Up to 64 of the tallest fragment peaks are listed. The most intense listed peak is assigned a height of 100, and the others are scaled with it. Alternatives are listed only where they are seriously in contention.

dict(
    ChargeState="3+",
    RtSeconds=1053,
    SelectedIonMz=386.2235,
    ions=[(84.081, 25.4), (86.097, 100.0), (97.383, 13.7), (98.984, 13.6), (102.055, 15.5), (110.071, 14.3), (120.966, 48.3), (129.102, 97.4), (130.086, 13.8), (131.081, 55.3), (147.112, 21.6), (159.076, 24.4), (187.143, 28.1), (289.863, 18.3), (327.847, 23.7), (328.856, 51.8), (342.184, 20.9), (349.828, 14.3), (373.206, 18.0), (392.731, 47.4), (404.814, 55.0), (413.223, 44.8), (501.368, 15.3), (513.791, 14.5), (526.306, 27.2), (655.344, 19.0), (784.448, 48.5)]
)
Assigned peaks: {"147.11": "y1 +K", "159.08": "b2 +TG", "373.21": "b4 +TI", "784.45": "b8", "392.73": "b8++", "129.10": "y1-H2O", "130.09": "y1-NH3", "131.08": "a2", "84.08": "imm(K-NH3)", "86.10": "imm(L/I)", "102.06": "imm(E)"}
Match: TGTIPSVKPEK, high, 90%
Modified residues: none; Calculated mass: 1155.6499 Da; Precursor error: -1.1 ppm; Matched intensity: 53%; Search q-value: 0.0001; From protein: U1 small nuclear ribonucleoprotein component SNU71 (SNU71, P53207); Taxon: Saccharomyces cerevisiae; Observed mass: 1155.649 Da

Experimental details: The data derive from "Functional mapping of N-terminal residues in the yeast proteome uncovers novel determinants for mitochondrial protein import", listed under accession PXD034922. The origin of the sample is Saccharomyces cerevisiae. The study tests whether N-terminal acetyltransferases NatA, NatB and NatC bind translating ribosomes that make specific sets of proteins, especially mitochondrial precursors for NatC. Protein A-tagged catalytic subunits (Ard1p, Nat3p, Mak3p) were immunoprecipitated by selective translating ribosome affinity purification, with an untagged strain as control. Co-purified proteins were identified by label-free LC-MS/MS in two independent experiments. Sample conditions: strain: BY4741; material: cells; genotype: NAT3-protein A tagged; treatment: bait Nat3p (NatB); extract: IgG affinity purification of translating ribosomes (sel-TRAP). Proteins were digested with trypsin. Measured on Q Exactive (HCD).